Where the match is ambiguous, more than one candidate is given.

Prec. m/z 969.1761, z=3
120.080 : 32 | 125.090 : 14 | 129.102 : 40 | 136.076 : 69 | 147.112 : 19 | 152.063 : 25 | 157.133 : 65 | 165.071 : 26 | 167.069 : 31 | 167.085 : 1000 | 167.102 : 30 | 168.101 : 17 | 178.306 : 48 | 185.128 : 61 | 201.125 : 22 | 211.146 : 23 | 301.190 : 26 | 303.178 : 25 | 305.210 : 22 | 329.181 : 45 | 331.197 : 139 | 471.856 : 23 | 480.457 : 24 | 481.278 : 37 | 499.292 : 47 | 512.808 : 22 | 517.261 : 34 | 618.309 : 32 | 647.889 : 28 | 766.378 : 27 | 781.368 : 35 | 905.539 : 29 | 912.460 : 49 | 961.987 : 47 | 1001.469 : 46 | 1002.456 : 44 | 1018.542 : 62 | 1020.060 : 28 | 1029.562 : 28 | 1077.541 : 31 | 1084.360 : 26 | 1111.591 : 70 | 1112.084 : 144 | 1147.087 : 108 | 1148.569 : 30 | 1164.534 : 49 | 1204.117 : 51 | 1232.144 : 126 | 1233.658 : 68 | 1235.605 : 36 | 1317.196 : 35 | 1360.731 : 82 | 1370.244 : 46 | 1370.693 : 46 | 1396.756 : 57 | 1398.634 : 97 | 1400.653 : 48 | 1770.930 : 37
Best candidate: IASGLGLAWIVGRVLYAYGYYTGEPSK via the M+1 peak [firm]
Chemical formula: C138H206N32O37 | Monoisotopic mass: 2903.5222 Da | Explained intensity: 39% | Backbone bonds with an ion: 18 of 26 | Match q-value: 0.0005 | Protein: Glutathione S-transferase 3, mitochondrial (MGST3, O14880) | Residues: 85-111 | Organism: Homo sapiens | Order not fixed by the main ion series: I1-A2, A8-W9, G12-R13, V14-L15, Y16-A17, G19-Y20, G23-E24, P25-S26
Peak assignments:
120.080 : 32 unassigned | 125.090 : 14 unassigned | 129.102 : 40 y(1)-H2O | 136.076 : 69 Y immonium | 147.112 : 19 y(1) | 152.063 : 25 unassigned | 157.133 : 65 a(2) | 165.071 : 26 unassigned | 167.069 : 31 unassigned | 167.085 : 1000 unassigned | 167.102 : 30 unassigned | 168.101 : 17 unassigned | 178.306 : 48 unassigned | 185.128 : 61 b(2) | 201.125 : 22 unassigned | 211.146 : 23 unassigned | 301.190 : 26 a(4) | 303.178 : 25 unassigned | 305.210 : 22 unassigned | 329.181 : 45 b(4) | 331.197 : 139 y(3) | 471.856 : 23 unassigned | 480.457 : 24 unassigned | 481.278 : 37 b(6)-H2O | 499.292 : 47 b(6) | 512.808 : 22 unassigned | 517.261 : 34 y(5) | 618.309 : 32 y(6) | 647.889 : 28 b(13)++ | 766.378 : 27 unassigned | 781.368 : 35 y(7) | 905.539 : 29 unassigned | 912.460 : 49 y(16)++ | 961.987 : 47 y(17)++ | 1001.469 : 46 y(9) | 1002.456 : 44 unassigned | 1018.542 : 62 y(18)++ | 1020.060 : 28 unassigned | 1029.562 : 28 unassigned | 1077.541 : 31 unassigned | 1084.360 : 26 unassigned | 1111.591 : 70 unassigned | 1112.084 : 144 unassigned | 1147.087 : 108 y(20)++ | 1148.569 : 30 unassigned | 1164.534 : 49 y(10) | 1204.117 : 51 unassigned | 1232.144 : 126 y(22)++ | 1233.658 : 68 unassigned | 1235.605 : 36 unassigned | 1317.196 : 35 y(24)++ | 1360.731 : 82 y(25)++ | 1370.244 : 46 unassigned | 1370.693 : 46 b(26)-H2O++ | 1396.756 : 57 unassigned | 1398.634 : 97 y(12) | 1400.653 : 48 unassigned | 1770.930 : 37 unassigned

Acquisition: Sample origin: Homo sapiens. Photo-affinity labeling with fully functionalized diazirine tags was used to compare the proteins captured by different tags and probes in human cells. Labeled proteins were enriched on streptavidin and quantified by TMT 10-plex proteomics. Proteins were cut into peptides with trypsin. Note that the data were acquired on Orbitrap Fusion Lumos with HCD fragmentation.